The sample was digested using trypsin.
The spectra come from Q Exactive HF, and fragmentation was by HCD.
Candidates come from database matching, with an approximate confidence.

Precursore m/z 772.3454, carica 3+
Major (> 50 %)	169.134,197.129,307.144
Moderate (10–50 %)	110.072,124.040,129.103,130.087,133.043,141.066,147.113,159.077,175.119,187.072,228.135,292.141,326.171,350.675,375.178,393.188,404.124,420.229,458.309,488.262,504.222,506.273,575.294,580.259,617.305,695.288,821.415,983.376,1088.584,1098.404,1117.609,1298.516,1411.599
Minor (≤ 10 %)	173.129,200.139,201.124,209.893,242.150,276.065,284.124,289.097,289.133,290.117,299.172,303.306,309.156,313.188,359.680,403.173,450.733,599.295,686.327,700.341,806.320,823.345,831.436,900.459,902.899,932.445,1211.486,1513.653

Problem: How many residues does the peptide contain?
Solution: The peptide is 20 residues long.

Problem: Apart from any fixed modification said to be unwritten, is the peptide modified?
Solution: Yes, the following: carbamidomethylation on C14, carbamidomethylation on C17 and carbamidomethylation on C19.

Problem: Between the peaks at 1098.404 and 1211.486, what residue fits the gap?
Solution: The observed gap, 113.082, agrees with the residue mass of leucine or isoleucine (L/I), 113.084.

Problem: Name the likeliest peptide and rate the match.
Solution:
1. GEPVEPGHTISIDC[+57.0215]QDC[+57.0215]IC[+57.0215]K (99%)

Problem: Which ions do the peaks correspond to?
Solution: 307.144 is y2, 159.077 is a2, 129.103 is y1-H2O, 326.171 is int(EPV), 1098.404 is y8, 110.072 is imm(H), 1298.516 is y10, 187.072 is b2, 580.259 is y4, 983.376 is y7, 147.113 is y1, 133.043 is imm(C(cam)), 617.305 is int(PVEPGH), 695.288 is y5, 420.229 is y3, 393.188 is int(PGHT), 404.124 is int(DC[+57.0215]Q), 292.141 is int(PGH), 1411.599 is y11, 130.087 is y1-NH3, 506.273 is int(PGHTI), 823.345 is y6, 403.173 is y6-H2O 2+, 1211.486 is y9, 289.133 is y2-H2O, 806.320 is y6-NH3, 284.124 is b3, 290.117 is y2-NH3